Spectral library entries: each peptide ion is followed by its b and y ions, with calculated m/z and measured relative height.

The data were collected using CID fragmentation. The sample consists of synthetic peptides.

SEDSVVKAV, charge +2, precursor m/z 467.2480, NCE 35
(189.12 41) "y2"
(217.08 48) "b2"
(258.18 1) "y5++"
(301.70 1) "y6++"
(317.22 46) "y3"
(332.11 25) "b3"
(359.21 3) "y7++"
(373.19 14) "b7++"
(408.71 28) "b8++"
(416.29 78) "y4"
(419.14 14) "b4"
(423.73 4) "y8++"
(515.36 23) "y5"
(518.21 28) "b5"
(602.39 29) "y6"
(617.28 29) "b6"
(717.41 100) "y7"
(745.37 22) "b7"
(816.41 46) "b8"

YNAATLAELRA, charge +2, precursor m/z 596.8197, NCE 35
(246.16 5) "y2"
(278.11 17) "b2"
(336.71 1) "y6++"
(349.15 14) "b3"
(359.24 10) "y3"
(387.23 2) "y7++"
(420.19 9) "b4"
(422.75 3) "y8++"
(458.27 4) "y9++"
(488.28 21) "y4"
(515.29 4) "y10++"
(521.24 9) "b5"
(552.30 100) "b10++"
(559.32 38) "y5"
(634.32 9) "b6"
(672.40 25) "y6"
(705.36 7) "b7"
(773.45 33) "y7"
(834.40 4) "b8"
(844.49 23) "y8"
(915.53 25) "y9"
(947.48 6) "b9"
(1029.57 2) "y10"

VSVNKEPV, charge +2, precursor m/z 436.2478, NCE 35
(187.11 37) "b2"
(215.14 88) "y2"
(286.18 3) "b3"
(329.18 2) "b6++"
(343.20 40) "y6++"
(344.18 5) "y3"
(377.71 63) "b7++"
(386.71 24) "y7++"
(400.22 19) "b4"
(472.28 12) "y4"
(528.31 11) "b5"
(586.32 58) "y5"
(657.36 100) "b6"
(685.39 90) "y6"
(754.41 8) "b7"
(772.42 31) "y7"

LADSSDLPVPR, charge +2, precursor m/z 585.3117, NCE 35
(175.12 3) "y1"
(185.13 4) "b2"
(272.17 37) "y2"
(300.16 7) "b3"
(371.24 3) "y3"
(387.19 6) "b4"
(468.29 100) "y4"
(474.22 7) "b5"
(493.25 3) "y9++"
(528.77 4) "y10++"
(581.38 3) "y5"
(589.25 1) "b6"
(696.40 21) "y6"
(702.33 46) "b7"
(783.44 16) "y7"
(799.38 2) "b8"
(870.47 12) "y8"
(898.45 29) "b9"
(985.49 25) "y9"
(995.50 2) "b10"
(1056.53 3) "y10"

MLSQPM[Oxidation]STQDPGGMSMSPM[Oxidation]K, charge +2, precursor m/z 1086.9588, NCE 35
(391.20 8) "y3"
(460.22 4) "b4"
(478.23 6) "y4"
(557.28 2) "b5"
(696.31 9) "y6"
(704.31 3) "b6"
(791.34 3) "b7"
(827.35 4) "y7"
(857.35 85) "y16++"
(884.37 4) "y8"
(892.39 8) "b8"
(921.38 11) "y17++"
(941.39 3) "y9"
(964.90 23) "y18++"
(1020.45 20) "b9"
(1021.44 9) "y19++"
(1038.44 100) "y10"
(1135.48 46) "b10"
(1153.47 19) "y11"
(1281.53 11) "y12"
(1289.55 3) "b12"
(1382.57 7) "y13"
(1469.61 9) "y14"
(1477.61 8) "b14"
(1564.64 1) "b15"
(1616.64 2) "y15"
(1695.68 8) "b16"
(1713.70 40) "y16"
(1782.72 7) "b17"

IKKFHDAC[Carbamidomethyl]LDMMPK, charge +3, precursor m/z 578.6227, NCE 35
(185.64 3) "b3++"
(242.19 5) "b2"
(244.17 13) "y2"
(311.14 3) "y5++"
(327.71 5) "b5++"
(367.68 1) "y6++"
(375.21 6) "y3"
(385.22 12) "b6++"
(420.74 8) "b7++"
(447.70 4) "y7++"
(483.22 3) "y8++"
(500.76 9) "b8++"
(506.25 20) "y4"
(517.35 4) "b4"
(540.73 1) "y9++"
(557.30 12) "b9++"
(609.26 9) "y10++"
(614.81 26) "b10++"
(621.27 9) "y5"
(654.41 4) "b5"
(680.33 11) "b11++"
(682.79 15) "y11++"
(734.36 11) "y6"
(745.85 37) "b12++"
(746.84 100) "y12++"
(769.44 3) "b6"
(794.38 3) "b13++"
(810.89 24) "y13++"
(840.47 2) "b7"
(894.39 11) "y7"
(965.43 8) "y8"
(1080.45 3) "y9"

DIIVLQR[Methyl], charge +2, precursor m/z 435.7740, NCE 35
(189.13 4) "y1"
(229.12 47) "b2"
(317.19 15) "y2"
(321.72 26) "y5++"
(342.20 53) "b3"
(430.28 36) "y3"
(441.27 4) "b4"
(529.35 67) "y4"
(554.35 12) "b5"
(642.43 100) "y5"
(682.41 3) "b6"

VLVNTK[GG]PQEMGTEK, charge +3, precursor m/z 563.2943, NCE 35
(213.16 10) "b2"
(312.23 3) "b3"
(385.23 2) "b6++"
(434.22 2) "y4"
(460.21 20) "y8++"
(497.79 1) "b8++"
(527.32 2) "b5"
(581.28 6) "y9++"
(631.81 6) "y10++"
(688.83 24) "y11++"
(694.31 3) "y6"
(706.86 2) "b12++"
(738.36 100) "y12++"
(769.46 7) "b6"
(794.90 7) "y13++"
(919.42 10) "y8"